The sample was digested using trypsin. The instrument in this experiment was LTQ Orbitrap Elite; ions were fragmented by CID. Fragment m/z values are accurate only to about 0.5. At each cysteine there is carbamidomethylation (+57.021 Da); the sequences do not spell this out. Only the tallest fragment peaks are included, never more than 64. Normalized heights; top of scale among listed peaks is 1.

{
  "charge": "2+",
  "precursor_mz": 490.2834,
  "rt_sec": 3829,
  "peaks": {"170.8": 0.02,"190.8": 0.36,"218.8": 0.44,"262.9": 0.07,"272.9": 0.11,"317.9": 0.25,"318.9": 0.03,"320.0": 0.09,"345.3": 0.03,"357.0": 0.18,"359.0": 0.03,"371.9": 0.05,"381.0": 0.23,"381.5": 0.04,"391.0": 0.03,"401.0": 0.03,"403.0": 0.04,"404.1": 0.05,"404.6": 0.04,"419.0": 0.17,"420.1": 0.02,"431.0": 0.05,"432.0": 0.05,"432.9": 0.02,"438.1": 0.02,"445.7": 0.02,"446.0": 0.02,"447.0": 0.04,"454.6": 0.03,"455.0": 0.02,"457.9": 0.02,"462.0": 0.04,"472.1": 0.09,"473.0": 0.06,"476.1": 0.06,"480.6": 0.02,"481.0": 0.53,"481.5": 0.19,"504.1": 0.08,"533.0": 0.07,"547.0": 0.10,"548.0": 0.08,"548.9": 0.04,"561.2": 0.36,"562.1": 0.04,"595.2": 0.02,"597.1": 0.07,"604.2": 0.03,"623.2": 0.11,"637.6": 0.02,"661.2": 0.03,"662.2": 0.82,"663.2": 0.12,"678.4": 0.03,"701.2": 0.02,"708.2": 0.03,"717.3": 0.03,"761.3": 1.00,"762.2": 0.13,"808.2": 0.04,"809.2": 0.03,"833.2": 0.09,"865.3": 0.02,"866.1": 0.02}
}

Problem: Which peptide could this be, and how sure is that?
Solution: AFVTGFPIK (firm, 99%)

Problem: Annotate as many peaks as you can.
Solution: y3 +PIK = 357.0 | y4 +F = 504.1 | y5 +G = 561.2 | y6 +T = 662.2 | y7 +V = 761.3 | y7++ = 381.0 | b2 +AF = 218.8 | b3 +V = 317.9 | b4 +T = 419.0 | b5 +G = 476.1 | b6 +F = 623.2 | b8 +PI = 833.2 | b4-H2O = 401.0 | a2 = 190.8 | a6 = 595.2 | precursor-H2O++ = 481.0 | b4 M+1 = 420.1 | y5 M+1 = 562.1 | y6 M+1 = 663.2 | y7 M+1 = 762.2

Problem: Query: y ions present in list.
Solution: y3, y4, y5, y6 and y7.

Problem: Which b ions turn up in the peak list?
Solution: b2, b3, b4, b5, b6 and b8.

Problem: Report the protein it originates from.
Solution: Shikimate dehydrogenase (A4A59_023050, A0ACD5F3W3, Rhizobium leguminosarum), residues 12 to 20; it is shared, with other genes numbering 2.